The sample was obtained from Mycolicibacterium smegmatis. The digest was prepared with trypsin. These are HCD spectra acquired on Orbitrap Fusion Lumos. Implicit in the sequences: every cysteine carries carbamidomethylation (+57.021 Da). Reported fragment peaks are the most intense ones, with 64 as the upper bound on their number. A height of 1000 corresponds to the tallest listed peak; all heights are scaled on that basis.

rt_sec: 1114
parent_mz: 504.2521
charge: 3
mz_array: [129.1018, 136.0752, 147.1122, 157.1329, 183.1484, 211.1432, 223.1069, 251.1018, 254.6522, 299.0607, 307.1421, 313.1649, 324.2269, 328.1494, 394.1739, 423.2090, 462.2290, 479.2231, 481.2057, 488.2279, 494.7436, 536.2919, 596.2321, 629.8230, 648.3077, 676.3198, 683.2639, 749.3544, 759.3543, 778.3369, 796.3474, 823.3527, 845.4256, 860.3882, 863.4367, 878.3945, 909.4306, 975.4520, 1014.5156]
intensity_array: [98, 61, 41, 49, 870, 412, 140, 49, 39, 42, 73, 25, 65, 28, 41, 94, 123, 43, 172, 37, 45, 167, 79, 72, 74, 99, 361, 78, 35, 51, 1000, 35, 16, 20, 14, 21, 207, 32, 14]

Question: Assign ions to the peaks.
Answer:
m/z 462.2290: y4
m/z 648.3077: y5 +W
m/z 749.3544: y6 +T
m/z 878.3945: y7 +E
m/z 975.4520: y8 +P
m/z 488.2279: y8^2
m/z 423.2090: b3 +RHE
m/z 536.2919: b4 +I
m/z 863.4367: b7 +PET
m/z 223.1069: y4-NH3^2
m/z 860.3882: y7-H2O
m/z 479.2231: y8-H2O^2
m/z 845.4256: b7-H2O

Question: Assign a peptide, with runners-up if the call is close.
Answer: {"RHEIPETWGTER": "very high"}

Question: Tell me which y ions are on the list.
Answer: y4, y5, y6, y7 and y8.